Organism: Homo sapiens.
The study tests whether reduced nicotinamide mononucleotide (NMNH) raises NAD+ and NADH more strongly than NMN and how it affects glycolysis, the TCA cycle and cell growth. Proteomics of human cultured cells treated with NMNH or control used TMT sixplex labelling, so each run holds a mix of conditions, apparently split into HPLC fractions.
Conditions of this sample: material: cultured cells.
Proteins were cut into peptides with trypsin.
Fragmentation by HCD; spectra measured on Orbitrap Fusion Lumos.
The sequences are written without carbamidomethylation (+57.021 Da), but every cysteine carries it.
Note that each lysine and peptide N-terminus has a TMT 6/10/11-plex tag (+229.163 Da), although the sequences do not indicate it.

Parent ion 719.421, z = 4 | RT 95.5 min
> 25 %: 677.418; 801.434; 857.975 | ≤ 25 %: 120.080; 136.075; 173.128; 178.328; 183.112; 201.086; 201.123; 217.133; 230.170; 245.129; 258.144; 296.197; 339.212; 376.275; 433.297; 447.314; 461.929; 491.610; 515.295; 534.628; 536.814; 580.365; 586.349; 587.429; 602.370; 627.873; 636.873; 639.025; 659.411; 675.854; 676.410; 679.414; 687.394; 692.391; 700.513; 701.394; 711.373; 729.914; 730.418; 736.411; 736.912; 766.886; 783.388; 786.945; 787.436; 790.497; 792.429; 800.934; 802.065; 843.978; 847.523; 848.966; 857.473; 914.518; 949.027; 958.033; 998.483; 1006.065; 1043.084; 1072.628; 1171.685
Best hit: KIPCDVTEAEIISLGLPFGK (confidence 99%)
PTMs: only the fixed ones
Elemental formula: C123[13C]12H223N26[15N]3O36S
Theoretical neutral mass: 2873.6545 Da
From protein: Polypyrimidine tract-binding protein 3 (PTBP3, O95758)
Protein positions: 65-84
Observed mass: 2873.655 Da
Order not fixed by the main ion series: P3-D5
Fragment assignments: 120.080 (Imm-F); 173.128 (int. VT-CO); 183.112 (int. VT-H2O); 201.086 (int. EA); 201.123 (int. VT); 217.133 (int. PF-CO); 230.170 (cleaved tag); 245.129 (int. PF); 258.144 (int. SLG); 339.212 (y4++); 376.275 (y1+); 433.297 (y2+); 536.814 (b5++); 580.365 (y3+); 586.349 (b6++); 587.429 (b1+); 627.873 (b7-H2O++); 636.873 (b7++); 659.411 (y4-H2O+); 677.418 (y4+); 692.391 (b8-H2O++); 700.513 (b2+); 701.394 (b8++); 736.912 (b9++); 790.497 (y5+); 792.429 (b10-H2O++); 801.434 (b10++); 843.978 (y14-NH3++); 847.523 (y6+); 848.966 (b11-H2O++); 857.975 (b11++); 914.518 (b12++); 949.027 (b13-H2O++); 958.033 (b13++); 1006.065 (b14-NH3++); 1043.084 (b15++); 1072.628 (b5+); 1171.685 (b6+)